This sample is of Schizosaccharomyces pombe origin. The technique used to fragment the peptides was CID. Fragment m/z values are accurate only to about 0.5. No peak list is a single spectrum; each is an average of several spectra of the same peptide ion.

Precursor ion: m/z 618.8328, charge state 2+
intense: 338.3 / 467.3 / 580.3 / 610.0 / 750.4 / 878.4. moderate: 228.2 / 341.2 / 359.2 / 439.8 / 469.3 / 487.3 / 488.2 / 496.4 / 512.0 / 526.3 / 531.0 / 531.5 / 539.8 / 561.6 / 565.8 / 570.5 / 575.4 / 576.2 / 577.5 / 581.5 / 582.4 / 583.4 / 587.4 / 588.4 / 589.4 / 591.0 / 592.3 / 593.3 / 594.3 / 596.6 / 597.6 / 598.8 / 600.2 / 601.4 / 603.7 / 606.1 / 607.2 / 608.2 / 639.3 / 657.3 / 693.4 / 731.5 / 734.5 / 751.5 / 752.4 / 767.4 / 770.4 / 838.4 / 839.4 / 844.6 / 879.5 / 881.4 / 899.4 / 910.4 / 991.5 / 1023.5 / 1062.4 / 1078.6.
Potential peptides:
#1 SASLQGILEYR (99%)
Modified residues: none; Explained intensity: 64%; Protein: Nucleoporin nup107 (nup107, Q10331); Position in protein: 280-290
What each peak is:
mz,ion
228.2,b(3)-H2O+
338.3,y(2)+
341.2,b(4)-H2O+
359.2,b(4)+
439.8,y(7)++
467.3,y(3)+
469.3,b(5)-H2O+
487.3,b(5)+
496.4,y(8)++
526.3,b(6)-H2O+
539.8,y(9)++
575.4,y(10)++
580.3,y(4)+
610.0,prec-H2O++
639.3,b(7)-H2O+
657.3,b(7)+
693.4,y(5)+
750.4,y(6)+
751.5,y(6)+ iso1
770.4,b(8)+
878.4,y(7)+
879.5,y(7)+ iso1
881.4,b(9)-H2O+
899.4,b(9)+
991.5,y(8)+
1062.4,b(10)+
1078.6,y(9)+